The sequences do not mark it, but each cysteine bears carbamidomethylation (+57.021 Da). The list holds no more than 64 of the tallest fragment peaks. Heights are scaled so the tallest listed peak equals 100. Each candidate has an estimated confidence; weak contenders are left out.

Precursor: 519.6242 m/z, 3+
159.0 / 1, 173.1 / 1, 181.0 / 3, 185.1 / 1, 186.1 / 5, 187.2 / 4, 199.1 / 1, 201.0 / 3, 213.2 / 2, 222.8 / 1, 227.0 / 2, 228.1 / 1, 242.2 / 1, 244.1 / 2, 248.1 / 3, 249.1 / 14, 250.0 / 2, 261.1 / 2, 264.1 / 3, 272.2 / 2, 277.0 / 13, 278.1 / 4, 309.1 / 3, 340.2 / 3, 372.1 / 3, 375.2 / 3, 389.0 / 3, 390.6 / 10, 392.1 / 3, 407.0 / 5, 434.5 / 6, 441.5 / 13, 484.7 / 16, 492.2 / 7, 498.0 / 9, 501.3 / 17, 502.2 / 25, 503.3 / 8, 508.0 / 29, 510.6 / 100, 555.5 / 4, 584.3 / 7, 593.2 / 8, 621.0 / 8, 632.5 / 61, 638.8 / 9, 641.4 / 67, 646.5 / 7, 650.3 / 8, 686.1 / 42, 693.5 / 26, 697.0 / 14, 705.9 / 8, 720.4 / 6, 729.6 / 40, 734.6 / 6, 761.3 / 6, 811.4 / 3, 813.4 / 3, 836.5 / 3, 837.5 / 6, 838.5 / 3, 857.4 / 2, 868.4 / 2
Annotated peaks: no assignments
Peptide: no reliable match
Measured neutral mass: 1555.851 Da

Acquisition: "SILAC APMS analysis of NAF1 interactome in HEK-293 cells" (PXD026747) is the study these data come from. The sample was sourced from Homo sapiens. Experimental condition: strain: Flp-In T-REx 293; material: cells; time: 3 h induction. Proteins were subjected to digestion with trypsin. These spectra were measured on LTQ Orbitrap Elite. Fragments were measured at unit resolution, so match them within 0.5 m/z.